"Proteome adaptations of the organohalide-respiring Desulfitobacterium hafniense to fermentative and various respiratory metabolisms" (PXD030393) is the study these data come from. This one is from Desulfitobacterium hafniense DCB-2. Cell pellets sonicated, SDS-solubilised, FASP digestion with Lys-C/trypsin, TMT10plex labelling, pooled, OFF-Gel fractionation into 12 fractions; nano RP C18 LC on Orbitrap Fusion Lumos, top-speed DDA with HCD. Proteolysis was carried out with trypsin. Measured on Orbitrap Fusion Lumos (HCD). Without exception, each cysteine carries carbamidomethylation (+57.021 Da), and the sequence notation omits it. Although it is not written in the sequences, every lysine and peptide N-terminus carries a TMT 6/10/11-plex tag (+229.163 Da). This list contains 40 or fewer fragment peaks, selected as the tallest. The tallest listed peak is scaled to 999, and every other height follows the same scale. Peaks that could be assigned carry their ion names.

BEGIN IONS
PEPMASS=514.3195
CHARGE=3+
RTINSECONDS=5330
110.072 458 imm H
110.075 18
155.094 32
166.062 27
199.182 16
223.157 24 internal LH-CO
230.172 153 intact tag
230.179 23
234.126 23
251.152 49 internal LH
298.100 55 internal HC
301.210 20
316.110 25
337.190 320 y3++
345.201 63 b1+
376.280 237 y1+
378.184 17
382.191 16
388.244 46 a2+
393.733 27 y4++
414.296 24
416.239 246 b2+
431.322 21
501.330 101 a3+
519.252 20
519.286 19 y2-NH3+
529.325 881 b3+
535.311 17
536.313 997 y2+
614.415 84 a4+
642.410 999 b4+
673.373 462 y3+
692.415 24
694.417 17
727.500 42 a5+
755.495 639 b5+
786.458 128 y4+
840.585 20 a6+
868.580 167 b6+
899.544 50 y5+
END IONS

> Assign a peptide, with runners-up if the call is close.
DALILLHCK
Conf.: secure, 99%
Alternatives: none